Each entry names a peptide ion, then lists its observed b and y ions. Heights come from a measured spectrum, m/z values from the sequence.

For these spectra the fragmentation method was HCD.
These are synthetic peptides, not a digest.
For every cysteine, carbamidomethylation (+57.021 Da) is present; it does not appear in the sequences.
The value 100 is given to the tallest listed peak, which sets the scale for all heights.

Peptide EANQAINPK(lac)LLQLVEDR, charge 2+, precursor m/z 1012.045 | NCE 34
175.119	20 <y1>
201.087	5 <b2>
290.146	10 <y2>
315.130	7 <b3>
419.188	12 <y3>
443.188	7 <b4>
514.226	22 <b5>
518.257	8 <y4>
627.310	5 <b6>
631.341	10 <y5>
641.872	5 <y10++>
759.400	11 <y6>
872.484	18 <y7>
985.568	15 <y8>
1185.684	6 <y9>
1264.690	2 <b11>
1282.737	100 <y10>
1396.779	72 <y11>
1509.864	27 <y12>
1580.901	14 <y13>

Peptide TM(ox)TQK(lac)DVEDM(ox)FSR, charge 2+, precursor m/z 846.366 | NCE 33
175.119	26 <y1>
249.090	100 <b2>
262.151	17 <y2>
350.138	26 <b3>
409.219	23 <y3>
478.197	9 <b4>
556.255	29 <y4>
607.772	7 <y9++>
671.282	29 <y5>
678.313	9 <b5>
793.340	7 <b6>
800.324	55 <y6>
899.393	36 <y7>
1014.420	74 <y8>
1214.536	59 <y9>
1342.594	17 <y10>
1443.642	37 <y11>

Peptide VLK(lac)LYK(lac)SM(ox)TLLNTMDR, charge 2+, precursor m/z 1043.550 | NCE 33
175.119	80 <y1>
213.160	13 <b2>
413.276	100 <b3>
421.186	12 <y3>
526.360	10 <b4>
636.277	16 <y5>
749.361	26 <y6>
862.445	23 <y7>
963.493	25 <y8>
1197.560	31 <y10>
1560.740	20 <y12>
1673.824	14 <y13>

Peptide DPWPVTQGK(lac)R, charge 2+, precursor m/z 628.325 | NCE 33
175.119	12 <y1>
213.087	16 <b2>
375.235	1 <y2>
399.166	8 <b3>
429.246	10 <y7++>
432.257	4 <y3>
496.219	1 <b4>
522.285	4 <y8++>
560.315	4 <y4>
595.287	1 <b5>
661.363	16 <y5>
760.431	11 <y6>
824.394	5 <b7>
857.484	100 <y7>
1043.563	10 <y8>
1081.531	2 <b9>

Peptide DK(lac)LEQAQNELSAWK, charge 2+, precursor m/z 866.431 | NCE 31
147.113	44 <y1>
316.150	100 <b2>
333.192	29 <y2>
404.229	18 <y3>
429.234	46 <b3>
491.261	25 <y4>
500.241	1 <b8++>
558.277	12 <b4>
564.762	2 <b9++>
587.796	2 <y10++>
604.345	16 <y5>
652.318	13 <y11++>
686.336	6 <b5>
757.373	4 <b6>
793.378	2 <b13++>
847.431	16 <y7>
885.431	7 <b7>
975.489	14 <y8>
1046.526	24 <y9>
1128.517	3 <b9>
1174.585	15 <y10>
1303.628	21 <y11>
1399.670	1 <b12>
1416.712	20 <y12>
1616.828	1 <y13>

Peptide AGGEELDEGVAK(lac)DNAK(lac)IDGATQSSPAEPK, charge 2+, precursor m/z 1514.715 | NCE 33
244.166	46 <y2>
541.298	100 <y5>
628.330	63 <y6>
858.348	26 <b9>
944.468	40 <y9>
1187.554	47 <y12>
1300.638	28 <y13>
1500.754	27 <y14>

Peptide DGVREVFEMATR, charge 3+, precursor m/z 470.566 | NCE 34
173.056	5 <b2>
175.119	43 <y1>
239.626	3 <y4++>
276.167	18 <y2>
279.138	2 <b5++>
328.672	2 <b6++>
347.204	69 <y3>
427.215	2 <y7++>
428.225	8 <b4>
478.244	100 <y4>
557.268	45 <b5>
569.787	5 <y9++>
607.287	61 <y5>
619.322	8 <y10++>
656.336	64 <b6>
754.355	21 <y6>
803.405	31 <b7>
932.447	31 <b8>

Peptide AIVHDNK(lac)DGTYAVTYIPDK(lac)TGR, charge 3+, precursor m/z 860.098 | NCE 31
175.119	43 <y1>
185.128	6 <b2>
232.140	2 <y2>
284.197	2 <b3>
333.188	4 <y3>
373.196	25 <y6++>
421.256	2 <b4>
429.738	8 <y7++>
533.304	7 <y4>
562.273	24 <b10++>
611.327	2 <y10++>
646.846	2 <y11++>
679.323	3 <b12++>
745.384	100 <y6>
779.381	14 <b14++>
850.442	12 <b7>
858.468	20 <y7>
860.912	65 <b15++>
964.984	4 <y16++>
965.469	17 <b8>
1021.531	24 <y8>
1023.494	1 <b18++>
1079.519	1 <y18++>
1122.579	31 <y9>
1123.552	21 <b19++>
1148.048	1 <y19++>
1221.647	2 <y10>
1286.601	18 <b11>
1292.684	23 <y11>
1357.638	10 <b12>
1456.707	3 <b13>
1613.817	1 <y14>

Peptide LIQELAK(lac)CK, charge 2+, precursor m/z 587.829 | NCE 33
147.113	55 <y1>
227.175	100 <b2>
355.234	33 <b3>
484.277	32 <b4>

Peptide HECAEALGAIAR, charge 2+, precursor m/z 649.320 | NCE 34
175.119	12 <y1>
246.156	3 <y2>
267.109	57 <b2>
349.632	1 <b6++>
359.240	2 <y3>
427.139	6 <b3>
430.277	2 <y4>
434.685	2 <b8++>
436.253	1 <y9++>
487.299	12 <y5>
498.177	5 <b4>
580.790	1 <y11++>
600.383	10 <y6>
627.219	6 <b5>
671.420	22 <y7>
698.256	5 <b6>
800.462	17 <y8>
811.340	4 <b7>
868.362	3 <b8>
871.500	29 <y9>
939.399	6 <b9>
1031.530	100 <y10>
1052.483	3 <b10>
1123.520	1 <b11>
1160.573	63 <y11>

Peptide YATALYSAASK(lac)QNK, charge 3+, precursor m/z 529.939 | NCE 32
131.081	15 <y2++>
147.113	16 <y1>
195.111	1 <y3++>
235.108	32 <b2>
261.156	26 <y2>
336.155	13 <b3>
338.685	15 <y5++>
374.203	17 <y6++>
407.193	18 <b4>
409.722	1 <y7++>
453.238	3 <y8++>
520.277	31 <b5>
589.330	46 <y4>
591.312	3 <y10++>
600.301	2 <b11++>
664.330	1 <b12++>
676.362	94 <y5>
677.354	29 <y12++>
683.340	6 <b6>
747.400	100 <y6>
770.372	2 <b7>
818.437	46 <y7>
841.409	1 <b8>
905.469	26 <y8>
912.446	1 <b9>
1068.532	8 <y9>
1181.616	3 <y10>

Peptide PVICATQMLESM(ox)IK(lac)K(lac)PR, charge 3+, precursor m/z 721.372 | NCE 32
175.119	27 <y1>
197.128	100 <b2>
236.648	1 <y3++>
272.172	29 <y2>
310.213	55 <b3>
336.706	3 <y4++>
466.765	1 <y6++>
472.288	28 <y3>
541.281	4 <b5>
631.345	1 <y9++>
672.404	17 <y4>
760.894	1 <y11++>
770.387	14 <b7>
785.488	13 <y5>
811.418	5 <y12++>
901.427	1 <b8>
932.523	19 <y6>
1014.511	1 <b9>
1019.555	9 <y7>
1033.028	2 <y16++>
1143.554	2 <b10>
1148.598	7 <y8>
1261.682	2 <y9>
1392.723	1 <y10>

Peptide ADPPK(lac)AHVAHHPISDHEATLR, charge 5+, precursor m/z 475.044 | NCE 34
175.119	46 <y1>
187.071	52 <b2>
195.129	1 <y3++>
284.124	4 <b3>
288.203	9 <y2>
363.698	34 <y6++>
380.200	18 <y10+++>
389.251	30 <y3>
395.198	2 <b7++>
421.212	5 <y7++>
425.886	12 <y11+++>
460.288	95 <y4>
464.728	37 <y8++>
471.573	8 <y12+++>
495.252	3 <y13+++>
521.270	26 <y9++>
528.274	4 <y14+++>
569.796	100 <y10++>
573.961	3 <y15+++>
589.330	86 <y5>
594.961	2 <b16+++>
597.640	2 <y16+++>
638.326	16 <y11++>
664.345	6 <y17+++>
696.696	19 <y18+++>
706.855	4 <y12++>
726.389	36 <y6>
742.374	7 <y13++>
791.908	5 <y14++>
841.416	13 <y7>
860.437	2 <y15++>
895.956	5 <y16++>
928.448	65 <y8>
996.014	3 <y17++>
1041.532	14 <y9>
1138.585	50 <y10>